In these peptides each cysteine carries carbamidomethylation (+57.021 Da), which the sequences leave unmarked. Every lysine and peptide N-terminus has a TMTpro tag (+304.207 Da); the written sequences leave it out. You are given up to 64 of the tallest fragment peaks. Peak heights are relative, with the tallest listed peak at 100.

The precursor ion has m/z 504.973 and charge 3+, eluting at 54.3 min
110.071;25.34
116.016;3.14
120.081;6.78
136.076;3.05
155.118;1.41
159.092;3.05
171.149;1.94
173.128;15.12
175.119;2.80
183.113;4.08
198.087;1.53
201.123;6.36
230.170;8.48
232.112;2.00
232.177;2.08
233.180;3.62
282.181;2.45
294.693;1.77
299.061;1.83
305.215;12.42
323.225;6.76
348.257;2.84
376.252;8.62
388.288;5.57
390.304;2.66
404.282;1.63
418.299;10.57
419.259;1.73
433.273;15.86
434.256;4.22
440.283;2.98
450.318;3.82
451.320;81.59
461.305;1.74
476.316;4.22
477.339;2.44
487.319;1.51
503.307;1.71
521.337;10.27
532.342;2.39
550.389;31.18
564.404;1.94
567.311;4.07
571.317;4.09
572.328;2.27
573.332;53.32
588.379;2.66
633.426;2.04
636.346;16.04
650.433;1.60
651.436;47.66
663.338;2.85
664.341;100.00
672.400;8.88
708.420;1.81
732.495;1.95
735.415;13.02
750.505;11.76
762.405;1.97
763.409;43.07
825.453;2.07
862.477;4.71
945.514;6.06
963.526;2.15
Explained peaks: 451.32 = y1 +K; 550.39 = y2 +V; 651.44 = y3 +T; 750.51 = y4 +V; 376.25 = b1 +A; 433.27 = b2 +G; 664.34 = b4 +AC; 763.41 = b5 +V; 862.48 = b6 +V; 963.53 = b7 +T; 633.43 = y3-H2O; 732.50 = y4-H2O; 945.51 = b7-H2O; 348.26 = a1; 476.32 = a3; 636.35 = a4; 735.42 = a5; 173.13 = internal VT-CO; 183.11 = internal VT-H2O; 201.12 = internal VT; 305.22 = cleaved tag
Interpretation: AGACVVTVK, 99%
Calculated monoisotopic mass: 1511.8991 Da
Matched intensity: 66%
Bond coverage: 7 of 8
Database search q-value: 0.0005
Protein: Kelch-like family member 5 (Klhl5, Q1EG90)
Protein positions: 699-707
Organism: Rattus norvegicus
Order not fixed by the main ion series: A3-C4

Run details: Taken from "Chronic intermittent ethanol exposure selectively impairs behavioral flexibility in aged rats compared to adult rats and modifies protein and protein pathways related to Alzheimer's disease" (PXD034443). In terms of species, the sample is from Rattus norvegicus. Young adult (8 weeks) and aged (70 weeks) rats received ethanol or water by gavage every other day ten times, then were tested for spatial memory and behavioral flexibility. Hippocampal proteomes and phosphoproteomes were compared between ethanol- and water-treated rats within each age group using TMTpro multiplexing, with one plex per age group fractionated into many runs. Conditions of this sample: material: hippocampus; time: young adult (8 weeks old at start); tmt mix: ethanol gavage and water gavage rats; fraction: 10. enzyme=trypsin. Note that the instrument was Q Exactive HF.